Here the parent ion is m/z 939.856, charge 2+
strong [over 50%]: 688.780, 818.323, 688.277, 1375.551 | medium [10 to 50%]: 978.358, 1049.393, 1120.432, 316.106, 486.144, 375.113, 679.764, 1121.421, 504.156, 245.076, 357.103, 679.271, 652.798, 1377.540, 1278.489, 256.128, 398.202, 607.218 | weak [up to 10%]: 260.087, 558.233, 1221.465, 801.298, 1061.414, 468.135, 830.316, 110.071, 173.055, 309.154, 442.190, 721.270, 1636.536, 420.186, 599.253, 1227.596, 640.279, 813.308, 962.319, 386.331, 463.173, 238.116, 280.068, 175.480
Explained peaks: 110.071 = H immonium; 173.055 = b2; 238.116 = PGT-H2O internal; 245.076 = DE internal; 256.128 = PGT internal; 260.087 = b3; 316.106 = y2; 357.103 = b4-H2O; 375.113 = b4; 398.202 = PGTAA internal; 463.173 = y3; 486.144 = b5-H2O; 504.156 = b5; 558.233 = PGTAAC(cam) internal; 607.218 = y5; 640.279 = PNGSFH internal; 679.271 = y13-H2O 2+; 679.764 = y13-NH3 2+; 688.277 = y13 2+; 688.780 = y13 2+ iso1; 721.270 = y6; 801.298 = y7-NH3; 818.323 = y7; 830.316 = b9; 978.358 = y8; 1049.393 = y9; 1120.432 = y10; 1221.465 = y11; 1278.489 = y12; 1375.551 = y13
Ranking:
1) DGSDEPGTAAC(cam)PNGSFHC(cam) [99%]
Mods: carbamidomethylation on C11 and carbamidomethylation on C18
Elemental formula: C74H107N23O31S2
Monoisotopic mass: 1877.6945 Da
Matched intensity: 86%
Backbone bonds with an ion: 14 of 17
Protein match: Glucosidase 2 subunit beta (PRKCSH, P14314)
Protein positions: 60-77
Taxon: Homo sapiens
Observed mass: 1877.697 Da
Order taken from the database: D1-G2, G14-S15, H17-C18

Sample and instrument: The sample analysed here came from Homo sapiens. Recorded for this sample: material: colorectal tissue, microdissected cells (FFPE); clinical group: cancer. Acquired with HCD fragmentation.